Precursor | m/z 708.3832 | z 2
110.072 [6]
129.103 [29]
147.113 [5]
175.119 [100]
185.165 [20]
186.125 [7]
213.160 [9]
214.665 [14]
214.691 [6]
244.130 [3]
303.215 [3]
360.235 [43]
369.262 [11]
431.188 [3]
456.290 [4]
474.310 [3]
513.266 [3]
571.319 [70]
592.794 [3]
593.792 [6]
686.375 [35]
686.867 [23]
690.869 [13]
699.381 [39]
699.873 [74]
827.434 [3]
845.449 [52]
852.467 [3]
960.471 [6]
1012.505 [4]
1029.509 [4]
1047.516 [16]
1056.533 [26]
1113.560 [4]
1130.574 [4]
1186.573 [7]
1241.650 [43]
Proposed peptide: VIRSDGTPTEGKR
Conf.: firm, 99%
PTMs: none | Theoretical neutral mass: 1414.7528 Da | Bond coverage: 7 of 12 | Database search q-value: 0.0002 | Source protein: THO complex subunit 5 homolog (Thoc5, Q8BKT7) | Position in protein: 13-25 | Species: Mus musculus
Peak identities: y1 175.119, precursor-NH3^2 699.873, b5 571.319, y8 845.449, y3 360.235, b12 1241.650, precursor-H2O^2 699.381, b10 1056.533, a2 185.165, y10 1047.516, b3 369.262, b2 213.160, y11-NH3 1186.573, internal-GK 186.125, y9 960.471, y11-NH3^2 593.792, b11 1113.560, b4 456.290, y10-H2O 1029.509, y2 303.215, internal-PTEGK 513.266, y8-H2O 827.434

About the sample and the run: Taxonomy: Mus musculus. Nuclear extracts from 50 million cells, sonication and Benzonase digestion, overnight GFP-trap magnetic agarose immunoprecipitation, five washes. Proteolysis was carried out with trypsin. MS2 spectra: HCD, acquired on Q Exactive HF-X.